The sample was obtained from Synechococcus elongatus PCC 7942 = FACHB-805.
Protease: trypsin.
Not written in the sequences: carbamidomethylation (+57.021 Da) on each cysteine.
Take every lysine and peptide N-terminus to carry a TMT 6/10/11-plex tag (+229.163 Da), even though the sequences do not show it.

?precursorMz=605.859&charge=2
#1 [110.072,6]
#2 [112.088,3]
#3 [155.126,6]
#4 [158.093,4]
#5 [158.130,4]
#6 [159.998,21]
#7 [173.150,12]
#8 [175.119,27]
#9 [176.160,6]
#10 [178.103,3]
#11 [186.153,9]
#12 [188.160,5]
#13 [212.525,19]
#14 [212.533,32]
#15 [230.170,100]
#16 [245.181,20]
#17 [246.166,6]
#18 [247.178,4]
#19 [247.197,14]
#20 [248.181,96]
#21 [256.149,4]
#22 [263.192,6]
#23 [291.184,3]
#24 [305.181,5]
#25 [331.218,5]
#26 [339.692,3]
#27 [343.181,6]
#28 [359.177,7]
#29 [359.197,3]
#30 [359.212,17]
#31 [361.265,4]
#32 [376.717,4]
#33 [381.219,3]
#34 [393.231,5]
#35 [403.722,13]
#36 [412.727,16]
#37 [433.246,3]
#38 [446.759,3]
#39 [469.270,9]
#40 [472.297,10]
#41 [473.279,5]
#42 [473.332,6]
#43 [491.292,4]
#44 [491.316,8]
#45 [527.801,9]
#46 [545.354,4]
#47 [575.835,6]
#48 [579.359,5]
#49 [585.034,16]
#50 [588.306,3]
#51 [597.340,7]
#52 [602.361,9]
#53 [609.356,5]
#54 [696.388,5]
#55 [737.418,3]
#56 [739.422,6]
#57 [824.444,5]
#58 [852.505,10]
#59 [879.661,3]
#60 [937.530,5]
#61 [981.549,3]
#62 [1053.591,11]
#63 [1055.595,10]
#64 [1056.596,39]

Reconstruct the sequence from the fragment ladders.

Neutral precursor mass: 1209.703 Da, from m/z 605.859 at charge 2+.

y series (read from the C-terminus; start 19.018, water plus a proton):
y1 175.119: +156.101 = R
y? 602.361: +427.242 = unidentified residues
y? 739.422: +137.061 = H
y? 852.505: +113.083 = L/I
Final y -> MH+: 358.21 = E with the terminal +229.16

b series from the N-terminal end, starting value H+ (1.007):
b1 359.212: +358.205 = E with the terminal +229.16
b2 472.297: +113.085 = L/I
b3 609.356: +137.059 = H
b4 696.388: +87.032 = S
b5 824.444: +128.056 = Q
b6 937.530: +113.086 = L/I
Spacing between the final b ion and MH+ minus water: 255.17 = maybe R + V; order not shown

Across the two ladders, b 937.530 to the complement of y 175.119: 99.07 = V

The peptide that matches is ELHSQLVR, with a calculated mass of 1209.703 Da. The mass differences alone cannot distinguish L from I.

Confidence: very high, 99%
Identified fragments:
Imm-H 110.072
Imm-R-NH3 112.088
y1-NH3 158.093
y1 175.119
intact tag 230.170
a1 331.218
b4-H2O^2+ 339.692
b1 359.212
b5-H2O^2+ 403.722
b5^2+ 412.727
b6^2+ 469.270
b2 472.297
prec-NH3^2+ 597.340
y5 602.361
b3 609.356
b4 696.388
y6 739.422
b5 824.444
y7 852.505
b6 937.530